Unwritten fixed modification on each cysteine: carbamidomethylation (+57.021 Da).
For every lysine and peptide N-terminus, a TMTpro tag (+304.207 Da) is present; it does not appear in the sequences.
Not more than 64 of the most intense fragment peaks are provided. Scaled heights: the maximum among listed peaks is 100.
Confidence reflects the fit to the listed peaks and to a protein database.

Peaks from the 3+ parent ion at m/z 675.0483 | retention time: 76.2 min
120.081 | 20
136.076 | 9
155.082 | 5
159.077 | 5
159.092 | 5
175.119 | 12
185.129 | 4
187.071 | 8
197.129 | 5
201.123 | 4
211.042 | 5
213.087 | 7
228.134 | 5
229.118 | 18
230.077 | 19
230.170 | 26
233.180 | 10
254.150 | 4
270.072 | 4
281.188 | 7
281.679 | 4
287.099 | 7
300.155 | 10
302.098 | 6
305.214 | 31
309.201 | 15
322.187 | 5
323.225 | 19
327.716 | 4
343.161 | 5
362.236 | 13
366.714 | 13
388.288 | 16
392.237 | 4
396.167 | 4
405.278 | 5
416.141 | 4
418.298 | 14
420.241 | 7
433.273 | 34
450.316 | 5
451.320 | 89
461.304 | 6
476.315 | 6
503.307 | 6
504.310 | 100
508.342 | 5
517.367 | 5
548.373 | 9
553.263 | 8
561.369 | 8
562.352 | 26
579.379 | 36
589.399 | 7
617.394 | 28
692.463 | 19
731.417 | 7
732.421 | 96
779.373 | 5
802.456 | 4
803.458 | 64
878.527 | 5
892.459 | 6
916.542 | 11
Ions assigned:
- 159.077: internal-DA-CO
- 185.129: internal-AI
- 187.071: internal-DA
- 201.123: internal-ID-CO
- 228.134: internal-LN
- 229.118: internal-ID
- 230.077: internal-ND
- 281.679: y2-NH3++
- 287.099: internal-NDG
- 300.155: internal-AID
- 302.098: internal-DGE
- 305.214: cleaved tag
- 343.161: internal-LND
- 362.236: b1
- 405.278: a2
- 416.141: internal-NDGE
- 433.273: b2
- 451.320: y1
- 476.315: a3
- 504.310: b3
- 561.369: y2-H2O
- 562.352: y2-NH3
- 579.379: y2
- 589.399: a4
- 617.394: b4
- 692.463: y3
- 732.421: b5
- 803.458: b6
- 878.527: y5
- 916.542: b7
Suggested sequence: GAAIDALNDGELQK (0.99)
Formula: C75[13C]14H149N19[15N]4O29 | Precursor mass error: -0.6 ppm | Intensity explained: 70% | Observed mass: 2022.123 Da | Order not shown by the fragments: N8-D9, G10-E11

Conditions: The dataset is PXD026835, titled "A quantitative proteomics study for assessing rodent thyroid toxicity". The material is from Rattus norvegicus. Protease used: trypsin. Note that the data were acquired on Q Exactive HF with HCD fragmentation.